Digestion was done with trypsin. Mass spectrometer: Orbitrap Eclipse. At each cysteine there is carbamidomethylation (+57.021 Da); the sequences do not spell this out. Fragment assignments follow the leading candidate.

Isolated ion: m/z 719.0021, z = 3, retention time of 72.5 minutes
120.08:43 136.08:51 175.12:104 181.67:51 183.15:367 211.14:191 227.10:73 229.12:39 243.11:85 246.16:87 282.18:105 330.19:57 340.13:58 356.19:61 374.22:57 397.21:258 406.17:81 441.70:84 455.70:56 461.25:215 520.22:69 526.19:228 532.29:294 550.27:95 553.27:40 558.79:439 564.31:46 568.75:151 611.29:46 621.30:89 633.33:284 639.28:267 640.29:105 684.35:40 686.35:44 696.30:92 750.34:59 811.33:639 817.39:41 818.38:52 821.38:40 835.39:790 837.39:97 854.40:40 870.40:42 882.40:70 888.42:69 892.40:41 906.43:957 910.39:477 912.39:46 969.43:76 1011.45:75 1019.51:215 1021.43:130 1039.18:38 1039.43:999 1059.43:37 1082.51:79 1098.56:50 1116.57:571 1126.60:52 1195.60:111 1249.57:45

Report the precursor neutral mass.
Evaluating 3 × (m/z − 1.00728) gives 2153.984 Da.

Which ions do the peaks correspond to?
175.12	y1 +R
246.16	y2 +A
374.22	y3 +Q
461.25	y4 +S
532.29	y5 +A
633.33	y6 +T
835.39	y8 +DS
906.43	y9 +A
1019.51	y10 +L
1116.57	y11 +P
558.79	y11(2+)
340.13	b3 +SDH
526.19	b5 +GE
639.28	b6 +I
696.30	b7 +G
811.33	b8 +D
406.17	b8(2+)
910.39	b9 +V
455.70	b9(2+)
1039.43	b10 +E
520.22	b10(2+)
568.75	b11(2+) +P
1249.57	b12 +L
888.42	y9-H2O
1098.56	y11-H2O
550.27	y11-NH3(2+)
1021.43	b10-H2O
882.40	b18-H2O(2+)
1011.45	a10
183.15	internal PL-CO
211.14	internal PL
227.10	internal EP
229.12	internal VE
282.18	internal PLA
397.21	internal PLAD

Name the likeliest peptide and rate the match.
SDHGEIGDVEPLADSTASQAR [0.99]
Likely co-fragmented peptide: NQLLDDVSGGYTR, 2+, precursor 719.35. Ions: b2 243.11, b3 356.19, y5 553.27, y8 854.40, y9 969.43, y10 1082.51, y11 1195.60